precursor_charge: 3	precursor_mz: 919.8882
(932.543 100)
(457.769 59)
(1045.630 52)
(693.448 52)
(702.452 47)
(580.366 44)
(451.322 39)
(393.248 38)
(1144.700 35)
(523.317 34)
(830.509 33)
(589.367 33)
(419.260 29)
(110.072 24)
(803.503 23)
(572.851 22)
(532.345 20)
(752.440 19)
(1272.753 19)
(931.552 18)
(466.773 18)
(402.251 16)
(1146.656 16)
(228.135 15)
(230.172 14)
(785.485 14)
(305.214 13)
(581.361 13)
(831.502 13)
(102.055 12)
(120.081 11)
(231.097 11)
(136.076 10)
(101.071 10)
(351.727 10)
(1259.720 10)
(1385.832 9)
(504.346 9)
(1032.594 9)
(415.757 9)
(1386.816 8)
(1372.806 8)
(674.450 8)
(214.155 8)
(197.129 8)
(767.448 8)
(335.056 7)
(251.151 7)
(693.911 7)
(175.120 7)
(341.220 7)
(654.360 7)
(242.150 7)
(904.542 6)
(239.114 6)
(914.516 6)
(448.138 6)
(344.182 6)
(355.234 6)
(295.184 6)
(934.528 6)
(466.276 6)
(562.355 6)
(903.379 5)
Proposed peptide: (+304.21)-NIGLTELVQIIINTTHLEK(+304.21)
Match probability: 99%
Mods: a TMTpro tag on the N-terminus and a TMTpro tag on K19; Elemental formula: C112[13C]14H215N27[15N]4O36; Theoretical neutral mass: 2756.6297 Da; Error: +4.7 ppm; Share of listed intensity explained: 74%; Source protein: Exocyst complex component 6B (Exoc6b, A6H5Z3); Protein positions: 549-567; Observed mass: 2756.643 Da
Peaks accounted for: 451.322 = y1 +K(+304.21) | 580.366 = y2 +E | 693.448 = y3 +L | 830.509 = y4 +H | 415.757 = y4^2+ | 931.552 = y5 +T | 466.276 = y5^2+ | 1032.594 = y6 +T | 1146.656 = y7 +N | 1259.720 = y8 +I | 1372.806 = y9 +I | 419.260 = b1 +(+304.21)-N | 532.345 = b2 +I | 589.367 = b3 +G | 702.452 = b4 +L | 803.503 = b5 +T | 932.543 = b6 +E | 1045.630 = b7 +L | 1144.700 = b8 +V | 1272.753 = b9 +Q | 1385.832 = b10 +I | 562.355 = y2-H2O | 457.769 = y5-NH3^2+ | 904.542 = y13-H2O^2+ | 785.485 = b5-H2O | 914.516 = b6-H2O | 504.346 = a2 | 214.155 = int. QI-CO | 228.135 = int. VQ | 231.097 = int. TE | 239.114 = int. TH | 242.150 = int. QI | 251.151 = int. HL | 341.220 = int. LVQ | 344.182 = int. LTE | 355.234 = int. QII | 101.071 = imm(Q) | 102.055 = imm(E) | 110.072 = imm(H) | 305.214 = cleaved tag

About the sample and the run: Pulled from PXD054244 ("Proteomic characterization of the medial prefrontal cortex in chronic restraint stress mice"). Source organism: Mus musculus. Conditions of this sample: material: medial prefrontal cortex. The peptides come from proteins digested with trypsin. The instrument was Orbitrap Fusion Lumos.